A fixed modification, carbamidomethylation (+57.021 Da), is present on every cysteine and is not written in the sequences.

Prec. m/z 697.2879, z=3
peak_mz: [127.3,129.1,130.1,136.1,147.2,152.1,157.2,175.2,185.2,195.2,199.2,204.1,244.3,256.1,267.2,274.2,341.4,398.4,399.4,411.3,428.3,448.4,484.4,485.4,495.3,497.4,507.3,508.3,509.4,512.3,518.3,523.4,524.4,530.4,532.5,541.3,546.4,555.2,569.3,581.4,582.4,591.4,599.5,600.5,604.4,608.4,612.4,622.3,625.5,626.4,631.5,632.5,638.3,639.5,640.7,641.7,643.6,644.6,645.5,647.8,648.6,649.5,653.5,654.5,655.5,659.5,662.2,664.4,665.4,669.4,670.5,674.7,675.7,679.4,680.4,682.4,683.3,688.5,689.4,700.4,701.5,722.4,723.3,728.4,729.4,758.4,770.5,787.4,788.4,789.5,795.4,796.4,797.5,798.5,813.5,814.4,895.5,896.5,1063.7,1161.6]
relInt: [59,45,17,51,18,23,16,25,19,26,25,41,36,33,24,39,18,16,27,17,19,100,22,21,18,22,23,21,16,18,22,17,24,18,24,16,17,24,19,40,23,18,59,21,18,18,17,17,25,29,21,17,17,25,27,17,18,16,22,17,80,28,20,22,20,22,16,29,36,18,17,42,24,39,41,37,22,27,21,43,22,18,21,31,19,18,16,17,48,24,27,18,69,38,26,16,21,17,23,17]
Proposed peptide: GHSETSTLS[Phospho]SQPS[Phospho]IDEVR 0.50; else GHSETSTLSS[Phospho]QPS[Phospho]IDEVR 0.35; else GHSETS[Phospho]TLSSQPS[Phospho]IDEVR 0.05; else GHSETST[Phospho]LSSQPS[Phospho]IDEVR 0.05
Positional isomers that this scan does not fully resolve.
Organism: Homo sapiens
Fragment ions, taking the likeliest candidate: 175.2 y1 | 195.2 b2 | 274.2 y2 | 411.3 b4 | 448.4 y7²⁺ | 512.3 b5 | 518.3 y4 | 581.4 b6-H2O | 599.5 b6 | 600.5 b6 isotope | 631.5 y5 | 639.5 y10²⁺ | 682.4 b7-H2O | 700.4 b7 | 701.5 b7 isotope | 797.5 y7-H3PO4 | 813.5 b8 | 814.4 b8 isotope | 895.5 y7

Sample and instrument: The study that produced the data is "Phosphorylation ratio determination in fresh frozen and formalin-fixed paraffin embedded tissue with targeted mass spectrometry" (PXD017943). Organism: Homo sapiens. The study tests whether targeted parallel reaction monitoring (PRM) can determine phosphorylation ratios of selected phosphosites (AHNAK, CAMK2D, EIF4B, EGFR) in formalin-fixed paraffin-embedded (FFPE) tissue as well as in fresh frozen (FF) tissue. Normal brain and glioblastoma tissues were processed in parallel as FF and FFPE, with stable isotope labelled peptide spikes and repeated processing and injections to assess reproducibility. Measurements were performed with Orbitrap Fusion Lumos as the instrument. Fragment tolerance: 0.5 m/z.